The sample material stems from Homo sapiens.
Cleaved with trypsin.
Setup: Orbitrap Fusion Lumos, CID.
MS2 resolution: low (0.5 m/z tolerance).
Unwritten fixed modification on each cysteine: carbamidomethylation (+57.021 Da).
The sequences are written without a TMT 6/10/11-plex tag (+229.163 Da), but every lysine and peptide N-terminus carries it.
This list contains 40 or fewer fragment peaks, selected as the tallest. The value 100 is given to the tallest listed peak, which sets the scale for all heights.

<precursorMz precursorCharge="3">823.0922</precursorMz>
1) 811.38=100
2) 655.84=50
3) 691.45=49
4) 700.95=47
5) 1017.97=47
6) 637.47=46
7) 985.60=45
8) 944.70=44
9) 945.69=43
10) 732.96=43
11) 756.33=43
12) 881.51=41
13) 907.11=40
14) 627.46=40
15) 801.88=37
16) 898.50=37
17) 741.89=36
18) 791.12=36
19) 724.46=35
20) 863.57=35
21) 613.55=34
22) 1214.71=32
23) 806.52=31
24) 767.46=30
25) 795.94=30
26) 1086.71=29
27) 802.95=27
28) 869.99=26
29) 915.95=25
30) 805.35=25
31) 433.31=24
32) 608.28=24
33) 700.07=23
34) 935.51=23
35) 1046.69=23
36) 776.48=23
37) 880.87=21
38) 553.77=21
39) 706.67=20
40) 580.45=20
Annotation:
  433.31 y2+
  580.45 y3+
  637.47 y4+
  724.46 y5+
  811.38 y6+
  898.50 y7+
  985.60 y8+
  1086.71 y9+
  1214.71 y11+
  608.28 y11++
  553.77 b8++
  627.46 b9++
  655.84 b10++
  691.45 b11++
  741.89 b12++
  915.95 b16++
  944.70 b17++
  1017.97 b18++
  1046.69 b19++
  776.48 b13-H2O++
  935.51 b17-H2O++
Best hit: LPQQSHS(fo)AFGATSSSSGFGK (prob. 45%) or LPQQS(fo)HSAFGATSSSSGFGK (prob. 40%) or another sequence or form (prob. 15%)
The doubt is over which residue is modified.
Protein match: ATP-dependent RNA helicase DDX42 (DDX42, Q86XP3)